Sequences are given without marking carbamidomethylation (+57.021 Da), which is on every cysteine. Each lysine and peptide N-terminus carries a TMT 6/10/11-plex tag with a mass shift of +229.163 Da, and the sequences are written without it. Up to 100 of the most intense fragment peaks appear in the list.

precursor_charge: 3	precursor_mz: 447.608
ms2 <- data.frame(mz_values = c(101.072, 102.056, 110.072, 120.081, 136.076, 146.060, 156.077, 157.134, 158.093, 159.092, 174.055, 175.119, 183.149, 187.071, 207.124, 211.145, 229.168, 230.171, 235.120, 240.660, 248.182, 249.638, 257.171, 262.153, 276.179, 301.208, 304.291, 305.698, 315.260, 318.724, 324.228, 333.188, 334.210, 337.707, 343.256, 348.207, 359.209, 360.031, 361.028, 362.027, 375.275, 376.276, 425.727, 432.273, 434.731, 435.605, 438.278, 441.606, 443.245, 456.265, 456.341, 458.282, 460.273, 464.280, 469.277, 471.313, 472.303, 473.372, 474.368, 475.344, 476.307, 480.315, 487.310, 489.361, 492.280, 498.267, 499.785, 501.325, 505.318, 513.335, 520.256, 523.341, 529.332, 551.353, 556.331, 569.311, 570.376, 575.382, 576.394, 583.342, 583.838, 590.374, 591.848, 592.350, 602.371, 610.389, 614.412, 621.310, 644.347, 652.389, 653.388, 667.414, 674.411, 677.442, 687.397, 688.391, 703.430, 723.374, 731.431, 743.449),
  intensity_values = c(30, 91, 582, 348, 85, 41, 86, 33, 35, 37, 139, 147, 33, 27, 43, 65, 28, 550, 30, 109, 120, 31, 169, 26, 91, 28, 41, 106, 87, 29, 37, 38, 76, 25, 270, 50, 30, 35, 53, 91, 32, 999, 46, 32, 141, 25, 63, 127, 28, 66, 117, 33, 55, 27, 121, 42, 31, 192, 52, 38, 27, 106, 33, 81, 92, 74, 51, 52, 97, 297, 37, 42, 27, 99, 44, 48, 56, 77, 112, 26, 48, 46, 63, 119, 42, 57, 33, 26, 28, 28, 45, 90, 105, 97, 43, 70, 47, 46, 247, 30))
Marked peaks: 376.28 y1; 523.34 y2; 305.70 y3++; 443.25 y5++; 499.79 y6++; 343.26 b1; 456.34 b2; 731.43 b4; 434.73 y5-NH3++; 315.26 a1; 441.61 prec-H2O+++; 101.07 imm. Q; 120.08 imm. F; 230.17 intact tag
Likeliest peptide: ILQM[+15.9949]SFK (confidence 85%); alternatively anything else (confidence 15%)
Modified residues: oxidation on M4; Molecular formula: C56[13C]8H107N11[15N]2O15S; Share of listed intensity explained: 35%; Taxon: Rattus norvegicus; Order not shown by the fragments: Q3-M4

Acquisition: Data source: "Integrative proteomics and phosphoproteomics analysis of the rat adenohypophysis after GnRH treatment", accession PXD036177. Origin (species): Rattus norvegicus. The protease used was trypsin. Which instrument and fragmentation? Q Exactive HF and HCD.